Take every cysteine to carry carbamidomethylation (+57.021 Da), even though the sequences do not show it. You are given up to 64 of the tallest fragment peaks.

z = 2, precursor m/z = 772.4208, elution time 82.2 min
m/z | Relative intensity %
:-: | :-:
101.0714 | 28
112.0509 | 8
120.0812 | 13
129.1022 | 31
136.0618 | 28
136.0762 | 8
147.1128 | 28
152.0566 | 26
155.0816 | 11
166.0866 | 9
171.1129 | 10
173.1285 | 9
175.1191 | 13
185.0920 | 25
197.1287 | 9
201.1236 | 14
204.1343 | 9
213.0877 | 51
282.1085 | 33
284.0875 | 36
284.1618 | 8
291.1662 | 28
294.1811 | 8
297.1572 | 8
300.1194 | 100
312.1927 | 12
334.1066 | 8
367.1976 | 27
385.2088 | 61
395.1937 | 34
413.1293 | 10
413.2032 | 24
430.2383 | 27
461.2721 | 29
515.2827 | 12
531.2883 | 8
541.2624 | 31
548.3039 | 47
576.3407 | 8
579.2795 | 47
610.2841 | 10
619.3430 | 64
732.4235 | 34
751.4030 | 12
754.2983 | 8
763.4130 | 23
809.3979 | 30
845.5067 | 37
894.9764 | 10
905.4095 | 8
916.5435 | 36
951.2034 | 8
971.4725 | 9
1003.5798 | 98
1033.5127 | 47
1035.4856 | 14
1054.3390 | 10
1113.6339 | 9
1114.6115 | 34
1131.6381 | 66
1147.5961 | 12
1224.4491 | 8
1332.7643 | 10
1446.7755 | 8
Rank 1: PDSIQSALLASGLGSK
Posterior probability: 0.99
Elemental formula: C66H114N18O24; Calculated monoisotopic mass: 1542.8253 Da; Backbone bonds with an ion: 13 of 15; Protein: Protein strawberry notch homolog 1 (SBNO1, A3KN83); Position in protein: 797-812; Precursor neutral mass: 1542.827 Da
Labelled peaks: 101.0714 (immonium Q) | 129.1022 (y1-H2O+) | 147.1128 (y1+) | 171.1129 (int(GL)) | 173.1285 (int(SI-CO)) | 185.0920 (a2+) | 201.1236 (int(SI)) | 213.0877 (b2+) | 282.1085 (b3-H2O+) | 291.1662 (y3+) | 300.1194 (b3+) | 385.2088 (a4+) | 395.1937 (b4-H2O+) | 413.2032 (b4+) | 461.2721 (y5+) | 541.2624 (b5+) | 548.3039 (y6+) | 610.2841 (b6-H2O+) | 619.3430 (y7+) | 732.4235 (y8+) | 763.4130 (precursor-H2O++) | 845.5067 (y9+) | 916.5435 (y10+) | 1003.5798 (y11+) | 1113.6339 (y12-H2O+) | 1114.6115 (y12-NH3+) | 1131.6381 (y12+) | 1446.7755 (y15+)

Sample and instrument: The biological material was derived from Homo sapiens. Experimental condition: method: Q Exactive. Fragmentation technique: HCD.